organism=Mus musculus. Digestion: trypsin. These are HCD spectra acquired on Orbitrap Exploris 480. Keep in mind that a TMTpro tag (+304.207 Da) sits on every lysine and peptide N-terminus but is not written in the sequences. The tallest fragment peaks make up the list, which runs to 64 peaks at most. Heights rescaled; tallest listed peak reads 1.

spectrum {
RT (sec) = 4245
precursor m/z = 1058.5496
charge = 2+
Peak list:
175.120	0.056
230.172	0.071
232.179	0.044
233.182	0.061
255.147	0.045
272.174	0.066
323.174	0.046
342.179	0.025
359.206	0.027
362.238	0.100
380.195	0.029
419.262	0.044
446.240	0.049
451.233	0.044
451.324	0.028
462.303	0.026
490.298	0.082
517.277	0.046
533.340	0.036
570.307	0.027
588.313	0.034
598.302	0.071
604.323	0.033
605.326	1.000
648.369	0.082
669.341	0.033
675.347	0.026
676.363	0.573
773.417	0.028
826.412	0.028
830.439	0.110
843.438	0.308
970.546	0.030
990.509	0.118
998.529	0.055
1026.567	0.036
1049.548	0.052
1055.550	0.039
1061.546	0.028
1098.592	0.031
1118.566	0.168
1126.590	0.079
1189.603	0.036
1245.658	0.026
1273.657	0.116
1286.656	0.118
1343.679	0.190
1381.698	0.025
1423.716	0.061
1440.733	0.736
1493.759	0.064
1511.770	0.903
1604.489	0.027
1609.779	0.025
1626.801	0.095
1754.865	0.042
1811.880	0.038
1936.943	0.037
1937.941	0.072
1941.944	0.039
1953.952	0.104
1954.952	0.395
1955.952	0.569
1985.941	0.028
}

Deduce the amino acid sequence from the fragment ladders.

From precursor m/z 1058.5496 and charge 2+, the neutral mass comes to 2115.085 Da.

With water plus a proton (19.018) as the starting point, the y ladder from the C-terminus reads:
y1 175.120: +156.102 = R
y2 272.174: +97.054 = P
y3 359.206: +87.032 = S
y4 446.240: +87.034 = S
y5 517.277: +71.037 = A
y6 588.313: +71.036 = A
y7 675.347: +87.034 = S
y9 843.438: +168.091 = a gap (could be A + P, in either order)
y10 990.509: +147.071 = F
y11 1061.546: +71.037 = A
y12 1118.566: +57.020 = G
y13 1189.603: +71.037 = A
y14 1286.656: +97.053 = P
y15 1343.679: +57.023 = G
y16 1440.733: +97.054 = P
y17 1511.770: +71.037 = A
y18 1626.801: +115.031 = D
y? 1754.865: +128.064 = a gap (could be Q, or A + G, in either order)
From the last y ion to the whole peptide (MH+): 361.23 = G with the terminal +304.21

Take a proton (1.007) as the start and read the b series from the N-terminus:
b1 362.238: +361.231 = G with the terminal +304.21
b2 419.262: +57.024 = G
b3 490.298: +71.036 = A
b4 605.326: +115.028 = D
b5 676.363: +71.037 = A
b6 773.417: +97.054 = P
b7 830.439: +57.022 = G
b9 998.529: +168.090 = a gap (could be A + P, in either order)
b10 1055.550: +57.021 = G
b11 1126.590: +71.040 = A
b12 1273.657: +147.067 = F

Sequence with mass gaps: GGADAPGPAGAF[gap 168.091]SAASSPR.

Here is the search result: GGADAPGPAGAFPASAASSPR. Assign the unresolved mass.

168.091 = PA (calculated 168.090)
Calculated mass 2115.067 Da; observed 2115.085 Da.

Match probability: 99%
Fragment assignments: {"y1": 175.12, "y2-NH3": 255.15, "y2": 272.17, "internal APGP": 323.17, "y3-NH3": 342.18, "y3": 359.21, "b1": 362.24, "internal PGPAG": 380.20, "b2": 419.26, "y4": 446.24, "internal PGPAGA": 451.23, "a3": 462.30, "b3": 490.30, "y5": 517.28, "y6-H2O": 570.31, "y6": 588.31, "b4": 605.33, "a5": 648.37, "y7": 675.35, "b5": 676.36, "b6": 773.42, "y9-NH3": 826.41, "b7": 830.44, "y9": 843.44, "y10": 990.51, "b9": 998.53, "p-H2O 2+": 1049.55, "b10": 1055.55, "y11": 1061.55, "a11": 1098.59, "y12": 1118.57, "b11": 1126.59, "y13": 1189.60, "a12": 1245.66, "b12": 1273.66, "y14": 1286.66, "y15": 1343.68, "y16": 1440.73, "y17-H2O": 1493.76, "y17": 1511.77, "y18-NH3": 1609.78, "y18": 1626.80, "y20": 1754.87}